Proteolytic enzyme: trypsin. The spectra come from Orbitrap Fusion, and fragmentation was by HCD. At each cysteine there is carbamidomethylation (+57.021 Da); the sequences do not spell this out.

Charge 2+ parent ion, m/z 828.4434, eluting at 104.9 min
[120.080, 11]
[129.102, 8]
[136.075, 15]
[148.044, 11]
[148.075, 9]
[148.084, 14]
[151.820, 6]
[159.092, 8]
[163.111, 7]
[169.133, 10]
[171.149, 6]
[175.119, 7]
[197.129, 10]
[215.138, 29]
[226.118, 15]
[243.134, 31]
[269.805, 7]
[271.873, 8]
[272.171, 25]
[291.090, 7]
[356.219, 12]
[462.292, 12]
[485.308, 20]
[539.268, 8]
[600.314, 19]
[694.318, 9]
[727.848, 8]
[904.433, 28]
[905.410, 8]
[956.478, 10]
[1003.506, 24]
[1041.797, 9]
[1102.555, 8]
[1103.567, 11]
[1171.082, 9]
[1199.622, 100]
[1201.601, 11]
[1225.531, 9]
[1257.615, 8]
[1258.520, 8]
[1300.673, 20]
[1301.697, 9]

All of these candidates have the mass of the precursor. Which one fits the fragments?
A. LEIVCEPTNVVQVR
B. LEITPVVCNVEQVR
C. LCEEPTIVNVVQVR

Answer: B (LEITPVVCNVEQVR).

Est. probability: 0.99
Peak assignments: y1 at 175.12; y7 at 904.43; y8 at 1003.51; y10 at 1199.62; y10++ at 600.31; y11 at 1300.67; b2 at 243.13; b3 at 356.22; a2 at 215.14; int PV-CO at 169.13; int PV at 197.13